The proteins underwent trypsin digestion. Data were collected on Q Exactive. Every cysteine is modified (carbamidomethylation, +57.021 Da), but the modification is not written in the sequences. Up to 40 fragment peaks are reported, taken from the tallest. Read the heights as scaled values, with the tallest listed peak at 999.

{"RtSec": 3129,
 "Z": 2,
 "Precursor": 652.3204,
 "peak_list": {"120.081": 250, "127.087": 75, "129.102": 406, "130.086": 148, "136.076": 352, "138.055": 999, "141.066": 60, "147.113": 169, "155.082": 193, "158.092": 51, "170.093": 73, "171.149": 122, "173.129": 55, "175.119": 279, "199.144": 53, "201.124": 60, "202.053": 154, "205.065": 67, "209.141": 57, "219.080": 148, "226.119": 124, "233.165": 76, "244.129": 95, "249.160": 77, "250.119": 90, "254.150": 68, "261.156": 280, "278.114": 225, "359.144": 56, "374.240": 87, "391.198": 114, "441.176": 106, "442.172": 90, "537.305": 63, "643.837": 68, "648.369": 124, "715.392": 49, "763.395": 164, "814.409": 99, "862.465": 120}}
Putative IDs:
  AM[+15.9949]GTLYNYINK - 99%
Modified residues: oxidation on M2
Monoisotopic mass: 1302.6278 Da
Mass error: -1.2 ppm
Intensity explained: 38%
Bond coverage: 6 of 10
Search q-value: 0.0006
Order not shown by the fragments: A1-M2, G3-L5, Y6-N7
Fragment matches:
129.10,y1-H2O
130.09,y1-NH3
136.08,imm(Y)
147.11,y1
155.08,b2-CH4SO
219.08,b2
244.13,y2-NH3
261.16,y2
374.24,y3
391.20,internal-LYN
441.18,internal-YNY
537.31,y4
814.41,y6